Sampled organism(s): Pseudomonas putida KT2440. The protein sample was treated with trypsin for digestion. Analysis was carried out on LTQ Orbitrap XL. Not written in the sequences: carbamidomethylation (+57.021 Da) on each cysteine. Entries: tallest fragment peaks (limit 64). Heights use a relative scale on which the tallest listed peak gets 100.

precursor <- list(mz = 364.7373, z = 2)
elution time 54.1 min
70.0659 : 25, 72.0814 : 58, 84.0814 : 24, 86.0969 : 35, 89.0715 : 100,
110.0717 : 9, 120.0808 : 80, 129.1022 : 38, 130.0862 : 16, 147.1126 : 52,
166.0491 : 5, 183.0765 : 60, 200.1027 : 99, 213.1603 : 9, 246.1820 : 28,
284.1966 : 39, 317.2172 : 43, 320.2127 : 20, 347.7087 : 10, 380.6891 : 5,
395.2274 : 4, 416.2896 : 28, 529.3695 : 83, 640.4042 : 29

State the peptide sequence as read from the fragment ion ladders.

For precursor m/z 364.7373 and charge 2+: neutral mass 727.460 Da.

y ions read from the C-terminal end; the starting point is water plus a proton (19.018):
y1 147.1126: +128.0948 = K
y2 246.1820: +99.0694 = V
y3 317.2172: +71.0352 = A
y4 416.2896: +99.0724 = V
y5 529.3695: +113.0799 = L/I
Going from the last y ion to the whole peptide (MH+): 199.10 = a gap, perhaps A + Q

Partial sequence: <199.10>LVAVK. L is written for L/I.

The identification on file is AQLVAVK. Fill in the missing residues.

199.10 Da is AQ, whose residues add up to 199.096.
Whole peptide: calculated 727.459 Da, measured 727.460.

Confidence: very high, 99%
Peak labels: 72.0814 = imm V, 84.0814 = imm K-NH3, 86.0969 = imm L/I, 129.1022 = y1-H2O, 130.0862 = y1-NH3, 147.1126 = y1, 183.0765 = b2-NH3, 200.1027 = b2, 213.1603 = internal LV, 246.1820 = y2, 284.1966 = internal LVA, 317.2172 = y3, 395.2274 = b4-NH3, 416.2896 = y4, 529.3695 = y5, 640.4042 = y6-NH3